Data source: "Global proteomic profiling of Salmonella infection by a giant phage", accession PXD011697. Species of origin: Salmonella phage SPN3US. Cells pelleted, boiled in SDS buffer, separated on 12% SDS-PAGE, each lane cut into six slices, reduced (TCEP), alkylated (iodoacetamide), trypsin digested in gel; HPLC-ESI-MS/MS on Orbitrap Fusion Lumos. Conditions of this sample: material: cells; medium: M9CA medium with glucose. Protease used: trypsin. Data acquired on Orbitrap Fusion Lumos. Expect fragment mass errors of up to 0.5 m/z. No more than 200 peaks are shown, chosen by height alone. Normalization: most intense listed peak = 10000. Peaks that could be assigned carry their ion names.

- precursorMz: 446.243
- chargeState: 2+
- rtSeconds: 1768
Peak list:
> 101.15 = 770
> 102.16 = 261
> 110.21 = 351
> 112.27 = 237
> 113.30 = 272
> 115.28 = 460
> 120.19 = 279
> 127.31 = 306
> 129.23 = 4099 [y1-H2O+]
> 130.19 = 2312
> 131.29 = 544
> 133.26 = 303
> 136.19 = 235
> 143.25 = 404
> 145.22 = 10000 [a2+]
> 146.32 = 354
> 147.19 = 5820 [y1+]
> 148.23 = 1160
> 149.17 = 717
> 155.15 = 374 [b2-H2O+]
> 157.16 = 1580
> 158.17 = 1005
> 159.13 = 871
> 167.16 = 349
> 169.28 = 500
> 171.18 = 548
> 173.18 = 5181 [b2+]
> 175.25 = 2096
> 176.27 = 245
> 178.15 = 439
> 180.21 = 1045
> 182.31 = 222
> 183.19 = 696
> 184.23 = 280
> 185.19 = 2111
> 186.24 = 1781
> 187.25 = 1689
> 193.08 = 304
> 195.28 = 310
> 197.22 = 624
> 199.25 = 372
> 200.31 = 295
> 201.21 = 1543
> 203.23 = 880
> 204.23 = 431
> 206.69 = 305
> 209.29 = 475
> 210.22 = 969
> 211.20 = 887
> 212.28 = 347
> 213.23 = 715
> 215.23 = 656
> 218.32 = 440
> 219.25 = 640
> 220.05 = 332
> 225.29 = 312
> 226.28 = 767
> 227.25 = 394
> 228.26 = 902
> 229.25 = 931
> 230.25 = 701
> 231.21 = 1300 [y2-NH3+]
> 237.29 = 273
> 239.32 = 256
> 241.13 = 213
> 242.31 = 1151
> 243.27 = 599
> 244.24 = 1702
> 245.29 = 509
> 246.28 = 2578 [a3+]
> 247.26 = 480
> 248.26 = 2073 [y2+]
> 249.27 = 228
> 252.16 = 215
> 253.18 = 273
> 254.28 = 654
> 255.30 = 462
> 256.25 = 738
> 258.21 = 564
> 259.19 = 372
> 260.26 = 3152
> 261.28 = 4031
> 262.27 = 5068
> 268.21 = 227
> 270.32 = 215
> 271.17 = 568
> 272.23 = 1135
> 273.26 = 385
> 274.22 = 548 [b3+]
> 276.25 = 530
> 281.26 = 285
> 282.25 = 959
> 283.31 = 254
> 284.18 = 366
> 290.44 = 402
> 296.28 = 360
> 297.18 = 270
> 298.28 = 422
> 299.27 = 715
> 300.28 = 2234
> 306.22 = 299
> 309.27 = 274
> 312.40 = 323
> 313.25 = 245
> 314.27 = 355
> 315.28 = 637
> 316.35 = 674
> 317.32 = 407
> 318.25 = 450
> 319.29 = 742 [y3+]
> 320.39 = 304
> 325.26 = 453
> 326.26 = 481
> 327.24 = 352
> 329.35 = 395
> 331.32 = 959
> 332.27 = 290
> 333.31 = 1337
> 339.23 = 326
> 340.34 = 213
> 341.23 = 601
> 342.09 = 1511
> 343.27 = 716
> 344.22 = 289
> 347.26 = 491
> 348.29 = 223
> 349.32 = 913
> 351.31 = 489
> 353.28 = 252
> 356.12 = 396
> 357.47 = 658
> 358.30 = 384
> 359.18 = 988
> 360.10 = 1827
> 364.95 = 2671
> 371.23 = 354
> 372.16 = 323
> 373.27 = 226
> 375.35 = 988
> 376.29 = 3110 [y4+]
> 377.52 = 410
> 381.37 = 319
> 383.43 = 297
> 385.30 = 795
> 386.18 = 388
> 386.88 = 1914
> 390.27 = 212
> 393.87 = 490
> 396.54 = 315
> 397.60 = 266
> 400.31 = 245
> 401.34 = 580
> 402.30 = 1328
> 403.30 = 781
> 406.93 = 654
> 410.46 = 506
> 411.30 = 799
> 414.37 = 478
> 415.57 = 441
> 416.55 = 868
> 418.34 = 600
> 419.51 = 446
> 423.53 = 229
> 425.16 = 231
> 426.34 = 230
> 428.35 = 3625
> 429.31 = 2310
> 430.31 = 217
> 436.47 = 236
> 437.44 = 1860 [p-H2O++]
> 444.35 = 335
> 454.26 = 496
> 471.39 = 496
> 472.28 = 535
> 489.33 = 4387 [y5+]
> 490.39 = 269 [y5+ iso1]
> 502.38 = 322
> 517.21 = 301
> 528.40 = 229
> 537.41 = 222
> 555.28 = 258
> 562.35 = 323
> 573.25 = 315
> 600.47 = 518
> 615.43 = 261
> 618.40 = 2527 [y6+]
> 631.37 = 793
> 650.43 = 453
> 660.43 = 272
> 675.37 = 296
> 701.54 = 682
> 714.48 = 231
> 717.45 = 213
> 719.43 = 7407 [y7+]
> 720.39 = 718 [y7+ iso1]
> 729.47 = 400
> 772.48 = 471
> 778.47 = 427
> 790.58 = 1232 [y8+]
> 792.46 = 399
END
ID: TATELGATK 99%
Modifications: none | Formula: C37H66N10O15 | Theoretical neutral mass: 890.4709 Da | Bonds covered: 8 of 8 | Observed mass: 890.471 Da | Order not shown by the fragments: none